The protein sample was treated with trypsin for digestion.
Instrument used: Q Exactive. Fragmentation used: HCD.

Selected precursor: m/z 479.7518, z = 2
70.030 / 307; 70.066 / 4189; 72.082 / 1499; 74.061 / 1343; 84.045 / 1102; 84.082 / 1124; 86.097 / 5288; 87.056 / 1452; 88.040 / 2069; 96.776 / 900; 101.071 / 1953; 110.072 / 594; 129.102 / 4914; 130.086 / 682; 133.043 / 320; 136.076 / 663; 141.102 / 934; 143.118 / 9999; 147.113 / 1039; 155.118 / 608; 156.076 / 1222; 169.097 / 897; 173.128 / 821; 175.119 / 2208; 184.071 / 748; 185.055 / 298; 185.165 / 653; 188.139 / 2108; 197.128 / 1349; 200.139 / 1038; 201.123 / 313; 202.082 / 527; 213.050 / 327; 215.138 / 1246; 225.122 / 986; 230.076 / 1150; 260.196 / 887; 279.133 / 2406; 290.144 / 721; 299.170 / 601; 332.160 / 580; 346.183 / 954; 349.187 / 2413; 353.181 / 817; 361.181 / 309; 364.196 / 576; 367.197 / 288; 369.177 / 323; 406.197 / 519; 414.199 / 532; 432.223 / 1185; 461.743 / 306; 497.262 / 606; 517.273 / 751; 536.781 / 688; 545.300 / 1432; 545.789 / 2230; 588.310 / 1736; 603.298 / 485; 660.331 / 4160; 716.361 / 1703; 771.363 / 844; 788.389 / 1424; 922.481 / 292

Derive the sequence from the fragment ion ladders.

Precursor m/z = 479.7518, charge = 2+, neutral mass = 957.489 Da.

With water plus a proton (19.018) as the starting point, the y ladder from the C-terminus reads:
y1 175.119: +156.101 = R
y2 290.144: +115.025 = D
y3 361.181: +71.037 = A
y4 432.223: +71.042 = A
y5 545.300: +113.077 = L/I
y6 660.331: +115.031 = D
y7 788.389: +128.058 = Q
What is left from the last y ion to MH+: 170.11 = L/I with the terminal +57.02

With a proton (1.007) as the starting point, the b ladder from the N-terminus reads:
b ion 299.170: +298.163 = an unread stretch
b ion 414.199: +115.029 = D

Sequence matched: (cam)-LQDLAADR (theoretical mass 957.488 Da). The ladders do not distinguish L from I.

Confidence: 0.90
Annotated peaks:
- a1, 143.118
- imm(L/I), 86.097
- y6, 660.331
- y1, 175.119
- imm(D), 88.040
- imm(Q), 101.071
- y5, 545.300
- y7, 788.389
- y4, 432.223
- imm(Q-NH3), 84.045
- y7-NH3, 771.363
- y2, 290.144
- b2, 299.170
- b3, 414.199
- y3, 361.181